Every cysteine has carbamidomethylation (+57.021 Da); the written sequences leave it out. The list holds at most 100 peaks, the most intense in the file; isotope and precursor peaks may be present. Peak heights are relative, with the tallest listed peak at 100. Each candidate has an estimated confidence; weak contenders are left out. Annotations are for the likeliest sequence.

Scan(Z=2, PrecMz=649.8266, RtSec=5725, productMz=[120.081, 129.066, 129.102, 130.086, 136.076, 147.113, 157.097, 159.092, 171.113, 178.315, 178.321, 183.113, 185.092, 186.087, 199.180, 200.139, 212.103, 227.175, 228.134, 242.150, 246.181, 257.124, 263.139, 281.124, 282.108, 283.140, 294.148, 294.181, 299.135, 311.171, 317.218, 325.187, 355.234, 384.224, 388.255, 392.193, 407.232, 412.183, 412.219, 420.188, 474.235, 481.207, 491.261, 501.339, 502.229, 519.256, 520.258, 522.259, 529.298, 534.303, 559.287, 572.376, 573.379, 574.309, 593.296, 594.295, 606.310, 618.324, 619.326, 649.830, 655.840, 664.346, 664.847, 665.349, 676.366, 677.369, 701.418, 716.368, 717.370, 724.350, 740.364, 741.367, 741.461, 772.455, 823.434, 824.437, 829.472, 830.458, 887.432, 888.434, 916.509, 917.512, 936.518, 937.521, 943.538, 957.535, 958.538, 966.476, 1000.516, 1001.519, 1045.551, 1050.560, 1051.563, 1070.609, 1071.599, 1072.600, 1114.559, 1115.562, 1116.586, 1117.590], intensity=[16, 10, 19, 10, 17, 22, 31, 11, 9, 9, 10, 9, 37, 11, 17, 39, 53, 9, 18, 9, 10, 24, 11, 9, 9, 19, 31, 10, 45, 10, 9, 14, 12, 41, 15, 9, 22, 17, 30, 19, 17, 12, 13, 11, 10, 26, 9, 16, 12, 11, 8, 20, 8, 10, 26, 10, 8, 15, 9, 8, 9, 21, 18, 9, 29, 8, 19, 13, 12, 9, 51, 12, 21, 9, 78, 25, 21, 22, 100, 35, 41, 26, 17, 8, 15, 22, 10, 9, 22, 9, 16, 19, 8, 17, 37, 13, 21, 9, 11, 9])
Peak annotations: 887.432 -> y7 | 823.434 -> y7-64 | 740.364 -> y6 | 299.135 -> b3 | 384.224 -> a4 | 185.092 -> b2 | 888.434 -> y7 isotope | 294.148 -> y2 | 157.097 -> a2 | 412.219 -> b4 | 676.366 -> y6-64 | 593.296 -> y5 | 824.437 -> y7-64 isotope | 147.113 -> y1 | 1000.516 -> y8 | 407.232 -> y3 | 1114.559 -> y9 | 129.102 -> y1-18 | 1050.560 -> y9-64 | 936.518 -> y8-64 | 522.259 -> y4 | 120.081 -> imm. F | 325.187 -> PNI internal | 741.367 -> y6 isotope | 529.298 -> y5-64 | 481.207 -> FFAD internal | 130.086 -> y1-17 | 594.295 -> y5 isotope | 574.309 -> y10-64^2 | 1001.519 -> y8 isotope | 1115.562 -> y9 isotope | 281.124 -> b3-18 | 619.326 -> PNIFF internal | 282.108 -> b3-17 | 649.830 -> prec^2 | 559.287 -> b5 | 1051.563 -> y9-64 isotope | 677.369 -> y6-64 isotope | 937.521 -> y8-64 isotope | 606.310 -> y10^2
Possible identities:
#1 SPNIFFADIM(+15.99)K (prob. 0.99)
Molecular formula: C60H91N13O17S
Mass error: +0.8 ppm
Matched intensity: 49%
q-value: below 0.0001
Order not fixed by the main ion series: none

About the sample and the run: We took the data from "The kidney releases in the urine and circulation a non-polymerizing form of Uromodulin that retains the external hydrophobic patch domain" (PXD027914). Sample details: organism: Homo sapiens; method: Orbitrap Fusion Lumos, trypsin digest, EThcD. Enzyme: trypsin. Fragmented by HCD.